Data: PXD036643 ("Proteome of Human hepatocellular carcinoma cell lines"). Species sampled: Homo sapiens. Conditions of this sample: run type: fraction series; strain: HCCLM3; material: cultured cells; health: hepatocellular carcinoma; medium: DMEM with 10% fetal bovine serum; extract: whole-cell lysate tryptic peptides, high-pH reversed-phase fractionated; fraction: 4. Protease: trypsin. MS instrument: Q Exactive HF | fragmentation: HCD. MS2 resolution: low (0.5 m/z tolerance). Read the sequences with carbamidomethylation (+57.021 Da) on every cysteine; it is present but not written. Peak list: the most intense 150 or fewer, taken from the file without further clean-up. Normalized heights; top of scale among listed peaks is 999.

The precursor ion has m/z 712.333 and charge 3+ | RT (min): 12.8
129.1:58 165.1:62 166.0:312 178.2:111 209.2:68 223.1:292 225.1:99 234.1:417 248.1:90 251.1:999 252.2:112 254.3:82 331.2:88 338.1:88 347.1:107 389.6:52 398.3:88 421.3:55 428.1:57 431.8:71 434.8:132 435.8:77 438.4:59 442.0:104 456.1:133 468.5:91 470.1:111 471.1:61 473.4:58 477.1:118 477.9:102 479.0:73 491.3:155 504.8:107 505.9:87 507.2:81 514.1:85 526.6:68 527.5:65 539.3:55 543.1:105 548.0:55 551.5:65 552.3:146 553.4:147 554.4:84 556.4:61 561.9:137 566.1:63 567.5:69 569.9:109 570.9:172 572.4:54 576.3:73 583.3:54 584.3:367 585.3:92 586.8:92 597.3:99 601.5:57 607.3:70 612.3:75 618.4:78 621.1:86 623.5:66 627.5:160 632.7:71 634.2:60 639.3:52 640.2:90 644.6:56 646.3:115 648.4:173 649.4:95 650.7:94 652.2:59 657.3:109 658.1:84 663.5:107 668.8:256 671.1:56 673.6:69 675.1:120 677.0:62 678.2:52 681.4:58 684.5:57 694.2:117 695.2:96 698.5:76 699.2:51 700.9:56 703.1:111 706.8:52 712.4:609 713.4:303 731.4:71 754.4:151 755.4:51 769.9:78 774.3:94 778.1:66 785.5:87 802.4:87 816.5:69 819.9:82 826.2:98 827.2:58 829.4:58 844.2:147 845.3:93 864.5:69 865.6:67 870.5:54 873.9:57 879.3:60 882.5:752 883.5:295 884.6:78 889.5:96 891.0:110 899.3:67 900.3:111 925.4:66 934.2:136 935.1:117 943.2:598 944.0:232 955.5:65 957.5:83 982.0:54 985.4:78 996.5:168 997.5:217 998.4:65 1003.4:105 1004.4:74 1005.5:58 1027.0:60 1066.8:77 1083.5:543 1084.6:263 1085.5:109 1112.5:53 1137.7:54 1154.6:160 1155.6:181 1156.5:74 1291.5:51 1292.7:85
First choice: LHSCVSCHASNPSNPRPSK
Probability: 99%
Not ruled out: none close
Mods: only the fixed ones; Matched intensity: 36%; Bond coverage: 13 of 18; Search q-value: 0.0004; Species: Homo sapiens; Termini: one end was not made by the enzyme; Stretches of unproven order: L1-H2, C4-V5, S6-C7, P15-R16, S18-K19
Peak annotations: 129.1 is y1-H2O, 166.0 is y3++, 223.1 is a2, 234.1 is y2, 251.1 is b2, 331.2 is y3, 338.1 is b3, 491.3 is b8++, 584.3 is y5, 585.3 is y5 isotope, 597.3 is b5, 627.5 is b11++, 646.3 is y12++, 698.5 is y6, 769.9 is y14++, 785.5 is y7, 844.2 is b7, 845.3 is b7 isotope, 882.5 is y8, 883.5 is y8 isotope, 943.2 is y17++, 996.5 is y9, 1083.5 is y10, 1084.6 is y10 isotope, 1154.6 is y11, 1291.5 is y12